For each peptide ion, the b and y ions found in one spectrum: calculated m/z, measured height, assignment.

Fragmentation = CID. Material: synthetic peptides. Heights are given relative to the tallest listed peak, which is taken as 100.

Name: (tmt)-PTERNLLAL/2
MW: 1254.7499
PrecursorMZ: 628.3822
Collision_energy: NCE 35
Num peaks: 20
203.139 2 y2
327.223 2 b1
357.211 12 b4^2
414.232 24 b5^2
428.271 4 b2
429.307 2 y4
465.274 2 y8^2
470.774 27 b6^2
527.316 73 b7^2
543.350 11 y5
557.313 22 b3
562.835 100 b8^2
699.451 15 y6
713.414 4 b4
827.457 3 b5
828.494 5 y7
929.541 5 y8
940.541 5 b6
1053.625 7 b7
1124.662 2 b8

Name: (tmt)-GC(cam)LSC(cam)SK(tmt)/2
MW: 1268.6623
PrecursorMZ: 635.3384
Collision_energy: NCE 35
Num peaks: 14
287.192 11 b1
355.689 1 y4^2
376.276 29 y1
447.222 54 b2
463.308 36 y2
492.246 2 y6^2
560.306 44 b3
623.338 43 y3
647.338 25 b4
710.370 100 y4
807.369 20 b5
823.455 40 y5
894.401 18 b6
983.485 21 y6

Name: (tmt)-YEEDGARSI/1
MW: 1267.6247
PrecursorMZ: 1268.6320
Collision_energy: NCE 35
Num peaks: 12
393.234 2 b1
503.294 100 y5
522.276 4 b2
618.321 14 y6
651.319 4 b3
747.363 21 y7
766.346 35 b4
823.367 6 b5
876.406 6 y8
894.404 8 b6
1050.505 28 b7
1137.537 17 b8

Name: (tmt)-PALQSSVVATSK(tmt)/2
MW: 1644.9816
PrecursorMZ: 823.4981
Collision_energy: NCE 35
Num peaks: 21
376.276 25 y1
398.260 72 b2
463.308 41 y2
511.344 72 b3
564.355 57 y3
635.393 94 y4
639.403 88 b4
726.435 39 b5
734.461 87 y5
813.467 29 b6
833.529 25 y6
912.535 67 b7
920.561 46 y7
1007.593 100 y8
1011.604 94 b8
1082.641 52 b9
1135.652 76 y9
1183.688 20 b10
1248.736 38 y10
1270.720 7 b11
1319.773 11 y11

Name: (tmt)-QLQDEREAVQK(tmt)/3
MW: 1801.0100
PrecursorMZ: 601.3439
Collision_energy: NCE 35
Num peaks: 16
358.229 3 b1
376.276 3 y1
471.313 3 b2
480.295 10 y6^2
500.275 1 b6^2
504.334 4 y2
544.817 100 y7^2
564.796 2 b7^2
649.849 1 b9^2
666.359 1 y9^2
674.440 3 y4
713.878 4 b10^2
714.398 48 b4
722.901 7 y10^2
803.482 3 y5
843.441 3 b5

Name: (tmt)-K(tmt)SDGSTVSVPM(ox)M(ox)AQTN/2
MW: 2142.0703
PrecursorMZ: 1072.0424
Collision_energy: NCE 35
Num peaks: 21
580.240 1 y5
587.428 2 b1
610.848 1 b8^2
660.382 2 b9^2
674.460 4 b2
782.426 2 b11^2
789.487 27 b3
824.328 48 y7
855.944 3 b12^2
891.463 8 b13^2
923.396 7 y8
933.541 1 b5
955.492 12 b14^2
1006.016 8 b15^2
1010.428 4 y9
1034.588 4 b6
1133.657 20 b7
1220.689 11 b8
1319.757 100 b9
1354.598 4 y13
1563.845 2 b11

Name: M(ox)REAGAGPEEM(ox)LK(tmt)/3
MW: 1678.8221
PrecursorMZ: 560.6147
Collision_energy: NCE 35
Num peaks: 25
304.144 2 b2
318.701 6 y3^2
345.155 2 b7^2
376.276 57 y1
383.223 8 y4^2
393.682 2 b8^2
433.186 5 b3
447.744 2 y5^2
458.203 10 b9^2
489.360 34 y2
496.270 20 y6^2
504.223 6 b4
522.724 19 b10^2
524.781 24 y7^2
588.810 8 y9^2
596.242 24 b11^2
632.282 18 b6
636.395 17 y3
652.784 55 b12^2
689.304 100 b7
765.438 4 y4
766.901 3 y12^2
894.480 1 y5
915.399 7 b9
1044.442 3 b10

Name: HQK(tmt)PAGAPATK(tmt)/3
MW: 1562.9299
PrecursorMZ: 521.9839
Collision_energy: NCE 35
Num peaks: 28
239.165 2 y2^2
266.125 15 b2
274.684 2 y3^2
312.195 26 b3^2
323.210 23 y4^2
358.729 4 y5^2
376.276 16 y1
387.240 1 y6^2
396.240 17 b5^2
422.758 4 y7^2
424.751 13 b6^2
460.269 100 b7^2
471.285 35 y8^2
477.323 29 y2
508.796 19 b8^2
544.314 9 b9^2
548.361 7 y3
594.838 8 b10^2
623.383 15 b3
645.413 83 y4
649.913 67 y9^2
713.943 9 y10^2
716.450 8 y5
773.472 12 y6
791.473 1 b5
844.509 4 y7
919.531 12 b7
941.562 19 y8

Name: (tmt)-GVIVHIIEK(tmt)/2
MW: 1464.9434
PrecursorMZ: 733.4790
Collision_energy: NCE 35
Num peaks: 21
287.192 14 b1
368.239 3 b5^2
376.276 48 y1
386.260 48 b2
424.781 2 b6^2
434.776 2 y5^2
499.344 82 b3
505.318 51 y2
540.853 1 y7^2
545.845 2 b8^2
590.387 2 y8^2
598.413 100 b4
618.402 86 y3
735.471 17 b5
848.556 46 b6
868.545 100 y5
961.640 26 b7
967.614 57 y6
1080.698 32 y7
1090.682 28 b8
1179.766 4 y8

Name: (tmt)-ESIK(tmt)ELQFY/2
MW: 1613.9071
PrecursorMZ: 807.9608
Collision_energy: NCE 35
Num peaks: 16
329.150 1 y2
359.213 6 b1
446.245 5 b2
458.797 7 b4^2
523.318 36 b5^2
559.329 4 b3
579.860 33 b6^2
643.890 100 b7^2
717.424 54 b8^2
916.587 3 b4
1045.629 6 b5
1056.593 8 y6
1158.714 9 b6
1169.677 2 y7
1256.709 10 y8
1286.772 2 b7

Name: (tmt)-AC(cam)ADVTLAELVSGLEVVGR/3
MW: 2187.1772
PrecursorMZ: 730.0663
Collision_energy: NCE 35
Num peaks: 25
215.642 5 y4^2
232.140 38 y2
331.209 36 y3
430.277 77 y4
559.320 41 y5
579.330 5 y11^2
614.848 8 y12^2
647.302 13 b4
671.390 5 y13^2
672.404 41 y6
721.914 44 y14^2
746.370 15 b5
771.448 5 y15^2
816.457 100 y8
847.418 5 b6
864.481 3 y17^2
915.526 31 y9
944.496 5 y18^2
960.502 13 b7
1028.610 3 y10
1031.539 10 b8
1157.652 3 y11
1160.582 15 b9
1273.666 8 b10
1372.734 10 b11

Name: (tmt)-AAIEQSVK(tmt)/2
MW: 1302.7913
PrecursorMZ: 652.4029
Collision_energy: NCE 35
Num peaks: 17
301.207 33 b1
372.244 70 b2
376.276 78 y1
410.242 11 y5^2
466.784 7 y6^2
475.344 37 y2
485.328 100 b3
502.303 4 y7^2
562.376 41 y3
614.371 74 b4
690.435 48 y4
742.430 37 b5
819.477 78 y5
829.462 30 b6
928.530 26 b7
932.561 44 y6
1003.599 48 y7

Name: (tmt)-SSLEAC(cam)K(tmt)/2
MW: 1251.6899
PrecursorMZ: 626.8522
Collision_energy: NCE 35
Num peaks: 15
317.202 26 b1
368.697 3 y4^2
376.276 59 y1
404.234 26 b2
425.239 8 y5^2
468.755 3 y6^2
517.318 28 b3
536.306 51 y2
607.344 100 y3
646.361 82 b4
717.398 33 b5
736.386 54 y4
849.470 33 y5
877.429 21 b6
936.502 36 y6